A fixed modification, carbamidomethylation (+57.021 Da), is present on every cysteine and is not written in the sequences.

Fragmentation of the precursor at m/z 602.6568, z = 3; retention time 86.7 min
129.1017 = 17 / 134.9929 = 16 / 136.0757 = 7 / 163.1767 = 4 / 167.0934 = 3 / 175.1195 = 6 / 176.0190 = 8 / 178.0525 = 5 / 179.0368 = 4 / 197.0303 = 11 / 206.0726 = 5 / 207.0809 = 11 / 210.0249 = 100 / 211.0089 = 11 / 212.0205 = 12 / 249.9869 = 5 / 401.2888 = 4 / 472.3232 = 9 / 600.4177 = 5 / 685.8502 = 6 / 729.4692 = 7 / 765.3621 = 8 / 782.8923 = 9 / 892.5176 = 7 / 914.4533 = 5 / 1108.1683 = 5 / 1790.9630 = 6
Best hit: KLGHSDEFYEKALLR
Confidence in the match: 0.99
PTMs: none
Molecular formula: C82H128N22O24
Calculated monoisotopic mass: 1804.9472 Da
Bond coverage: 8 of 14
Order not shown by the fragments: K1-L2, G3-H4, S5-F8
Fragment annotation: 136.0757 imm(Y), 175.1195 y1+, 401.2888 y3+, 472.3232 y4+, 600.4177 y5+, 685.8502 y11++, 729.4692 y6+, 782.8923 y13++, 892.5176 y7+, 914.4533 b8+

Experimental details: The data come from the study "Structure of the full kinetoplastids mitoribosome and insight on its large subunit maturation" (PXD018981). Organisms in this study: Leishmania tarentolae and Trypanosoma cruzi cruzi. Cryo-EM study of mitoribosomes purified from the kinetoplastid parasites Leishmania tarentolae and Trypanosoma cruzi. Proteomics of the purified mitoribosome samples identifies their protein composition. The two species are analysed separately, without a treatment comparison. The protease here was trypsin. Data were collected on Q Exactive.